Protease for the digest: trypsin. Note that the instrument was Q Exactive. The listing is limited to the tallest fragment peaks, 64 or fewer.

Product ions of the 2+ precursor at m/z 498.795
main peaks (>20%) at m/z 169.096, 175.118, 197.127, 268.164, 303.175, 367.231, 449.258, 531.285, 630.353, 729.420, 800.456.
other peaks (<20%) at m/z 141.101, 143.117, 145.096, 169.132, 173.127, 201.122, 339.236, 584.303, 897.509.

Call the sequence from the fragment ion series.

The precursor at m/z 498.795, charge 2+, has a neutral mass of 995.575 Da.

y fragments, read from the C-terminus, starting with one water and one proton (19.018):
y1 175.118: +156.100 = R
y2 303.175: +128.057 = Q
y4 531.285: +228.110 = possibly D + L/I, or E + V, or M + P
y5 630.353: +99.068 = V
y6 729.420: +99.067 = V
y7 800.456: +71.036 = A
y8 897.509: +97.053 = P
Step from the final y ion to the whole peptide (MH+): 99.07 = V

The b ions, taken from the N-terminus, build up from a proton (1.007):
b2 197.127: +196.120 = possibly P + V
b3 268.164: +71.037 = A
b4 367.231: +99.067 = V

Result: VPAVV(228.110 Da)QR, incomplete where a mass is shown.

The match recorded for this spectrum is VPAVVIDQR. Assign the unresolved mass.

ID weighs 228.111, for the gap of 228.110.
Total: 995.576 Da calculated, 995.575 Da from the precursor.

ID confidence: 0.99
Interpreted peaks: 141.101 is int(PA-CO), 169.096 is int(PA), 169.132 is a2, 175.118 is y1, 197.127 is b2, 268.164 is b3, 303.175 is y2, 339.236 is a4, 367.231 is b4, 449.258 is y8 2+, 531.285 is y4, 630.353 is y5, 729.420 is y6, 800.456 is y7, 897.509 is y8